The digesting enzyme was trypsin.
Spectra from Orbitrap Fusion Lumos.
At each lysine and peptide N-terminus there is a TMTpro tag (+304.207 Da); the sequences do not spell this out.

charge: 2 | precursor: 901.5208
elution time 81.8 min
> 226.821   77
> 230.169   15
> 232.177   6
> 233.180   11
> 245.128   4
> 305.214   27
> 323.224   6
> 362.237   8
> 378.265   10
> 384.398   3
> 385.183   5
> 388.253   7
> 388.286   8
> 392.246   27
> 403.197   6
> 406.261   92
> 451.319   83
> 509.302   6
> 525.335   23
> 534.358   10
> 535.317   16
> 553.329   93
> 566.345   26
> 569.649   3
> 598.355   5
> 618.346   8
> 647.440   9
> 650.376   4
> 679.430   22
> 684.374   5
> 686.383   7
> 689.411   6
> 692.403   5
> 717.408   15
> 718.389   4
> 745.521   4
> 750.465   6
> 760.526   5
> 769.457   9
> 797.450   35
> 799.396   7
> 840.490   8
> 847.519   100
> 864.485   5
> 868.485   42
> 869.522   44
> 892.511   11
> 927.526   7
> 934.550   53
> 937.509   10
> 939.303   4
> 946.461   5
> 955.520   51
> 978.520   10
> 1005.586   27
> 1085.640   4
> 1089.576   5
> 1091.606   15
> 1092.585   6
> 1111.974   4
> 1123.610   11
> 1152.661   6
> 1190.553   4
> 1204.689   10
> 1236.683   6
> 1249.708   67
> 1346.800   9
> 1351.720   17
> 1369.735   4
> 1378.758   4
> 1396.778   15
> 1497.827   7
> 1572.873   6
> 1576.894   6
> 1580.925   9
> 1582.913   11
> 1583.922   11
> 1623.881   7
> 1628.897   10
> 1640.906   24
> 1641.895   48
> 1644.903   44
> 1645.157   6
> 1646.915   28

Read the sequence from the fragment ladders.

The precursor at m/z 901.5208, charge 2+, has a neutral mass of 1801.027 Da.

y series, read from the C-terminus, starting from water plus a proton (19.018):
y1 451.319: +432.301 = K(+304.21)
y2 566.345: +115.026 = D
y3 679.430: +113.085 = L/I
y4 750.465: +71.035 = A
y5 847.519: +97.054 = P
y6 934.550: +87.031 = S
y7 1005.586: +71.036 = A
y8 1152.661: +147.075 = F
y9 1249.708: +97.047 = P
y10 1396.778: +147.070 = F
Step from the final y ion to the whole peptide (MH+): 405.26 = T with the terminal +304.21

b fragments, read from the N-terminus, starting with one proton (1.007):
b1 406.261: +405.254 = T with the terminal +304.21
b2 553.329: +147.068 = F
b3 650.376: +97.047 = P
b4 797.450: +147.074 = F
b5 868.485: +71.035 = A
b6 955.520: +87.035 = S
b8 1123.610: +168.090 = a gap that may be A + P (this step gives no order)
b9 1236.683: +113.073 = L/I
b10 1351.720: +115.037 = D
Last b ion to MH+ minus water: 432.30 = K(+304.21)

The sequence assigned to this spectrum is TFPFASPALDK, and its computed mass is 1801.027 Da. Telling L from I takes more than these masses.

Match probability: 99%
Ions assigned:
451.319 → y1
566.345 → y2
679.430 → y3
750.465 → y4
847.519 → y5
934.550 → y6
1005.586 → y7
1152.661 → y8
1249.708 → y9
1396.778 → y10
406.261 → b1
553.329 → b2
650.376 → b3
797.450 → b4
868.485 → b5
955.520 → b6
1123.610 → b8
1236.683 → b9
1351.720 → b10
1378.758 → y10-H2O
535.317 → b2-H2O
937.509 → b6-H2O
378.265 → a1
525.335 → a2
769.457 → a4
840.490 → a5
927.526 → a6
892.511 → p-H2O++
245.128 → internal-FP
403.197 → internal-PFAS
305.214 → intact tag